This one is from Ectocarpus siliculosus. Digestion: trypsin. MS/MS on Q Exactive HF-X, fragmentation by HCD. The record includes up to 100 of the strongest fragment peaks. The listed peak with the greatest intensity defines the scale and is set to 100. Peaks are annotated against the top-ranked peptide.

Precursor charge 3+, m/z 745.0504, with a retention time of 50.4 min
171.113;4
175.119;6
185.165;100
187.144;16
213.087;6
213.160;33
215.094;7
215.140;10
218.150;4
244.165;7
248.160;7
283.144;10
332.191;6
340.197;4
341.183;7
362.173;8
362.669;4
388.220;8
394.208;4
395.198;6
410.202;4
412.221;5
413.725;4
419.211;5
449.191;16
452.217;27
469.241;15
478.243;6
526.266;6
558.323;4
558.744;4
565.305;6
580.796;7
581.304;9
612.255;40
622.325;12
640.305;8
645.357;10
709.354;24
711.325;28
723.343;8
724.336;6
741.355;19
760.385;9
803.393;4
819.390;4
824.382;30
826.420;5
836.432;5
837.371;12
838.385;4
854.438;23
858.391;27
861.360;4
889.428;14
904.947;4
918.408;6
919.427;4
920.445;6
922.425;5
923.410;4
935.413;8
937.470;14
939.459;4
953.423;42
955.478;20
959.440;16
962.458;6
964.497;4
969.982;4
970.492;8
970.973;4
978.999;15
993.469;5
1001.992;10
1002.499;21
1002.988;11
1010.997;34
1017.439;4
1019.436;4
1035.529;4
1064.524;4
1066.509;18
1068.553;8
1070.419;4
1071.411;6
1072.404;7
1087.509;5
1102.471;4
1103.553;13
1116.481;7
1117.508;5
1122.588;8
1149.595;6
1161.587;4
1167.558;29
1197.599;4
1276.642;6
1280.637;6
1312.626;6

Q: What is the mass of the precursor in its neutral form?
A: Result 2232.129 Da; calc: (m/z − 1.00728) × 3.

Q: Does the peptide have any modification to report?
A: Affirmative: oxidation on M19.

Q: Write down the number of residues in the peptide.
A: Number of residues: 21.

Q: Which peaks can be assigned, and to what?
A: 185.165 a2, 213.160 b2, 248.160 y2, 341.183 PDK internal, 388.220 y4-CH4SO, 395.198 y3, 412.221 PDKA internal, 452.217 y4, 558.323 y6-CH4SO, 565.305 y5, 622.325 y6, 640.305 PDKANN internal, 645.357 y7-CH4SO, 709.354 y7, 760.385 y8-CH4SO, 824.382 y8, 826.420 b16-NH3++, 889.428 y9-CH4SO, 904.947 y17++, 935.413 y9-H2O, 953.423 y9, 962.458 y18++, 978.999 y19-CH4SO++, 1001.992 y19-H2O++, 1002.499 y19-H2O++ iso1, 1010.997 y19++, 1066.509 y10, 1103.553 y11-CH4SO, 1167.558 y11, 1280.637 y12

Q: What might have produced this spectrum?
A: VIPDKANNTLTIEDSGIGM(ox)TK [firm]

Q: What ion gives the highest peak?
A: Identity of m/z 185.165: a2 - the first 2 residues (VI), charge 1+, minus CO.